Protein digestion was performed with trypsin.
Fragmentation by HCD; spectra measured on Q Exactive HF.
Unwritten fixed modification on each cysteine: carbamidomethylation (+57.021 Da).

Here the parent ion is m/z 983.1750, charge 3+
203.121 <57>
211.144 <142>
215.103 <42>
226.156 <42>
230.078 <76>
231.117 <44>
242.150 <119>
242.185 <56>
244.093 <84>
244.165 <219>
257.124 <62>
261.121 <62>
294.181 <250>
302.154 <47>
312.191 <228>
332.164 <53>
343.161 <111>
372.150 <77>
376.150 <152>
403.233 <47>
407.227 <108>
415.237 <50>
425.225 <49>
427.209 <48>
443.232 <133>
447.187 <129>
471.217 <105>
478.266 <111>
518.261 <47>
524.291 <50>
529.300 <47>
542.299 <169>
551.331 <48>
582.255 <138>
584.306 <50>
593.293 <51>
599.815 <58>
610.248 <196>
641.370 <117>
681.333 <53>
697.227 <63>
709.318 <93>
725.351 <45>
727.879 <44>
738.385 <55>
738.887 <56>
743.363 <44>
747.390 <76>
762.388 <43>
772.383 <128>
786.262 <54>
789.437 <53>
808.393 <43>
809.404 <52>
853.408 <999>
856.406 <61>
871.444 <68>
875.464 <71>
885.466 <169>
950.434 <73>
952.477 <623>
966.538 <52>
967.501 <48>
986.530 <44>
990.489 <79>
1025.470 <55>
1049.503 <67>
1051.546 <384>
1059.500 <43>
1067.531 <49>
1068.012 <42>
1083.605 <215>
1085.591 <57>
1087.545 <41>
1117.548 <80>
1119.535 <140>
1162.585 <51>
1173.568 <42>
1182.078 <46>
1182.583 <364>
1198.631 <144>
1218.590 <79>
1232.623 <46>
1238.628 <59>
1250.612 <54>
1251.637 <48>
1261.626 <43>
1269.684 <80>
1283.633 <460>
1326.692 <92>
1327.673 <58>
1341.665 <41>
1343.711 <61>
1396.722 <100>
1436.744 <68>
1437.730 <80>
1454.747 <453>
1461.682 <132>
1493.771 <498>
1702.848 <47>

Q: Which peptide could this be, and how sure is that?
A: IKTADQDLVVDAGQPLTMVVPYDAYPK
Conf.: 0.99
Alternative assignments: none close

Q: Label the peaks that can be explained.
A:
mz,ion
203.12,int(MV-CO)
211.14,int(PL)
215.10,int(VD)
226.16,y2-H2O
231.12,int(MV)
242.19,b2
244.09,int(DQ)
244.17,y2
257.12,int(AGQ)
261.12,int(PY)
294.18,int(PLT-H2O)
312.19,int(PLT)
332.16,int(TMV)
343.16,int(VDAG)
372.15,int(DAGQ)
376.15,int(PYD)
407.23,y3
427.21,y7^2
443.23,b8^2
447.19,int(PYDA)
478.27,y4
529.30,b5
542.30,b10^2
593.29,y5
599.82,b11^2
610.25,int(PYDAY)
641.37,int(PLTMVV)
727.88,b14^2
738.39,y13-H2O^2
738.89,y13-H2O^2+i
747.39,y13^2
772.38,b7
853.41,y7
885.47,b8
952.48,y8
966.54,b9-H2O
967.50,b9-NH3
1051.55,y9
1083.61,b10
1182.58,y10
1198.63,b11
1269.68,b12
1283.63,y11
1326.69,b13
1396.72,y12
1436.74,b14-H2O
1437.73,b14-NH3
1454.75,b14
1493.77,y13

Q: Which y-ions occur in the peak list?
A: y2, y3, y4, y5, y7, y8, y9, y10, y11, y12 and y13.